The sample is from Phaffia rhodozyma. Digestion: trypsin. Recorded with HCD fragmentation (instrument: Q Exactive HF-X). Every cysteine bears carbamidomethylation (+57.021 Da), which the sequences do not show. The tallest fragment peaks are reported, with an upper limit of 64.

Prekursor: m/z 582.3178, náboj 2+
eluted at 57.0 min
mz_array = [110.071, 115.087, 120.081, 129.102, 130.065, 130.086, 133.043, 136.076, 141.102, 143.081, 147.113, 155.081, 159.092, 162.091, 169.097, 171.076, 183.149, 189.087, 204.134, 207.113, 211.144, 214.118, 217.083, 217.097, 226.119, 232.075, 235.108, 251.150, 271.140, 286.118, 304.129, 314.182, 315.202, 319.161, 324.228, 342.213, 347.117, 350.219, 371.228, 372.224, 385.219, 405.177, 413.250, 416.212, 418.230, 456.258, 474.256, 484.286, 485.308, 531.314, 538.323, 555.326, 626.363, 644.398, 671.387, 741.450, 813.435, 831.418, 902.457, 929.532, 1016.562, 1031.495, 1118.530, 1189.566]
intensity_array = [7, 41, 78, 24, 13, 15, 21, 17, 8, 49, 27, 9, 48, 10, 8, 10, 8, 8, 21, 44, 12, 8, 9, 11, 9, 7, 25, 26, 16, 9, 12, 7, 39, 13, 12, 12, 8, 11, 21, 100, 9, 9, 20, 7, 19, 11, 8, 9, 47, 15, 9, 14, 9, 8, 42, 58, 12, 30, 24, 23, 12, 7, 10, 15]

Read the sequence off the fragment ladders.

The precursor, m/z 582.3178 with charge state 2+, has neutral mass 1162.621 Da.

Reading the y ions from the C-terminus, with water plus a proton (19.018) as the start:
y1 147.113: +128.095 = K
y2 204.134: +57.021 = G
y3 319.161: +115.027 = D
y4 418.230: +99.069 = V
y5 531.314: +113.084 = L/I
y6 644.398: +113.084 = L/I
y7 741.450: +97.052 = P
y9 929.532: +188.082 = maybe S + T; order not shown
y10 1016.562: +87.030 = S
End of the y ladder to MH+: 147.07 = F

Putting the steps together: FS<gap 188.082>PLLVDGK. This is not a full sequence. I and L are not distinguished.

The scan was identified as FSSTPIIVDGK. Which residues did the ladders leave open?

- ST: calculated 188.080, observed 188.082
The peptide's calculated mass is 1162.623 Da.

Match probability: 99%
Peak assignments:
| m/z | ion |
|---|---|
| 120.08 | immonium F |
| 129.10 | y1-H2O |
| 130.09 | y1-NH3 |
| 147.11 | y1 |
| 204.13 | y2 |
| 207.11 | a2 |
| 217.10 | b2-H2O |
| 235.11 | b2 |
| 304.13 | b3-H2O |
| 319.16 | y3 |
| 324.23 | internal PII |
| 371.23 | y7²⁺ |
| 405.18 | b4-H2O |
| 418.23 | y4 |
| 531.31 | y5 |
| 538.32 | internal PIIVD |
| 644.40 | y6 |
| 741.45 | y7 |
| 929.53 | y9 |
| 1016.56 | y10 |